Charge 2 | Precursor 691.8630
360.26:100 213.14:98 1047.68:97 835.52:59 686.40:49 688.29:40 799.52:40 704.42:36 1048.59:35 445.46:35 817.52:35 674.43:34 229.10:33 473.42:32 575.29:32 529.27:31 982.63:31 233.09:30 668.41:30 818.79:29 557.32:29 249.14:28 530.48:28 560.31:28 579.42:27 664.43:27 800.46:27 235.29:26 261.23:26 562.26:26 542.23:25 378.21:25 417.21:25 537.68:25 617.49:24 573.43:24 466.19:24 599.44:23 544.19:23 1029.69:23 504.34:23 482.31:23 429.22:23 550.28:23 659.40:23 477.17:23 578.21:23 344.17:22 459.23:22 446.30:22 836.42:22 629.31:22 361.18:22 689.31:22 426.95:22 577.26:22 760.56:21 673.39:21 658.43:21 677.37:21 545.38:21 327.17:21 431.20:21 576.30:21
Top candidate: IVFLGSSIDDFVA (0.98)
Molecular formula: C65H99N13O20 | Monoisotopic mass: 1381.7129 Da | Precursor mass error: -1.1 ppm | Bond coverage: 7 of 12 | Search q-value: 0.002 | Measured neutral mass: 1381.711 Da | Order taken from the database: I1-V2, G5-S6, F11-A13
Peak assignments:
| m/z | ion |
|---|---|
| 360.26 | b3 |
| 213.14 | b2 |
| 1047.68 | b10 |
| 686.40 | b7-H2O |
| 799.52 | b8-H2O |
| 704.42 | b7 |
| 1048.59 | b10 isotope |
| 817.52 | b8 |
| 473.42 | b4 |
| 800.46 | b8-H2O isotope |
| 617.49 | b6 |
| 599.44 | b6-H2O |
| 361.18 | b3 isotope |

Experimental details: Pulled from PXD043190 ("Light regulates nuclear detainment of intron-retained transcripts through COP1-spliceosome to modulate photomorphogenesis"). Derived from Arabidopsis thaliana. Conditions of this sample: genotype: DCS4 overexpression (Flag tag); treatment: immunoprecipitation bait DCS4 (Flag tag). Digestion: trypsin. Measured on Orbitrap Fusion (HCD). MS2 resolution: low (0.5 m/z tolerance).